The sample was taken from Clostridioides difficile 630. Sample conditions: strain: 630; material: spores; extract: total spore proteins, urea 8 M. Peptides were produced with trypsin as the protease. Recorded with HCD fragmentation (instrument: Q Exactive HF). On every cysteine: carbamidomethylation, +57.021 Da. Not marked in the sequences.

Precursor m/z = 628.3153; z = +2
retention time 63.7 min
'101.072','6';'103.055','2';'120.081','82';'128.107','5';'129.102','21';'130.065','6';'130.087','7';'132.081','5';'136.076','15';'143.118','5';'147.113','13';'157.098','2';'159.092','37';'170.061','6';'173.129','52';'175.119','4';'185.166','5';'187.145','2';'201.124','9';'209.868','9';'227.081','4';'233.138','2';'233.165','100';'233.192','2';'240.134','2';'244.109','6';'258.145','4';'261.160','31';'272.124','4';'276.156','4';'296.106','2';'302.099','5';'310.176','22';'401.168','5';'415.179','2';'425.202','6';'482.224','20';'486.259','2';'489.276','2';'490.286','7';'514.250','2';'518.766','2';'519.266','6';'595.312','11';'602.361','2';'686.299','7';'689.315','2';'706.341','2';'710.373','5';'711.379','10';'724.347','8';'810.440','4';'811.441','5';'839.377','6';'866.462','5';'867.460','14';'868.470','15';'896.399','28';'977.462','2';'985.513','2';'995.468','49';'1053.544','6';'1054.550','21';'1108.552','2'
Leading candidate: FIVGDEIGDYK [99%]
Formula: C58H86N12O19
Calculated mass: 1254.6132 Da
Matched intensity: 60%
Bonds covered: 10 of 10
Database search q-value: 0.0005
Source protein: Membrane protein (CD630_19290, Q187N8)
Location: 153-163
Species: Clostridioides difficile
Residues the ladder does not order: none
Explained peaks: 233.165 a2, 120.081 F immonium, 995.468 y9, 261.160 b2, 896.399 y8, 310.176 y2, 129.102 y1-H2O, 482.224 y4, 136.076 Y immonium, 147.113 y1, 595.312 y5, 724.347 y6, 130.087 y1-NH3, 425.202 y3, 839.377 y7, 302.099 internal-GDE, 401.168 internal-VGDE, 272.124 internal-VGD, 415.179 internal-GDEI, 977.462 y9-H2O, 157.098 internal-VG, 1108.552 y10, 706.341 y6-H2O